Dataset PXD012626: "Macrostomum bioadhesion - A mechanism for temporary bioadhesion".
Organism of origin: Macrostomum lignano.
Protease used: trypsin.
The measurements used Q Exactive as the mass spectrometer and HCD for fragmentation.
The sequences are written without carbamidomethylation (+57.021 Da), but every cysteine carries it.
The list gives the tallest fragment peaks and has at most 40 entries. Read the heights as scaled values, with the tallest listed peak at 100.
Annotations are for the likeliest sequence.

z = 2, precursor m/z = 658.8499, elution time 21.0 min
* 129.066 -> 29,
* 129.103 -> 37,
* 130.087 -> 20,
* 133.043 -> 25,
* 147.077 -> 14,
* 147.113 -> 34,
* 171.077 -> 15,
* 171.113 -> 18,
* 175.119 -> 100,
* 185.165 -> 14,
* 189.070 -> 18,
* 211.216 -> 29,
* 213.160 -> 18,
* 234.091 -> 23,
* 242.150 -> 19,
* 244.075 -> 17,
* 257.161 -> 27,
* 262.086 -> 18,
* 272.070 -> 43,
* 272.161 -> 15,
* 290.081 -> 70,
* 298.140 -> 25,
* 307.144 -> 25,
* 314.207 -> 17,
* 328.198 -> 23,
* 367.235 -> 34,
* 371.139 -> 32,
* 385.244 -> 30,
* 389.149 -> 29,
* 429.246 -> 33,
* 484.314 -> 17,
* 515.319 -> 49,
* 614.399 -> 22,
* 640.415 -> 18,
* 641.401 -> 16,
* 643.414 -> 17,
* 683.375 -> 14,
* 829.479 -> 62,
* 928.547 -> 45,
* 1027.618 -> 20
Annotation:
129.103 → y1-H2O
130.087 → y1-NH3
133.043 → imm. C(cam)
147.113 → y1
262.086 → a2
272.070 → b2-H2O
272.161 → int ATV
290.081 → b2
371.139 → b3-H2O
389.149 → b3
515.319 → y5
643.414 → y6
829.479 → y8
928.547 → y9
1027.618 → y10
Peptide: ECVVGEKPATVK [99%]
Modified residues: only the fixed ones
Theoretical neutral mass: 1315.6806 Da
Error: +3.5 ppm
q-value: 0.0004
Protein: 40S ribosomal protein S15 (BOX15_Mlig001018g10, A0A267ENC9)
Protein's organism: Macrostomum lignano
Neutral mass: 1315.685 Da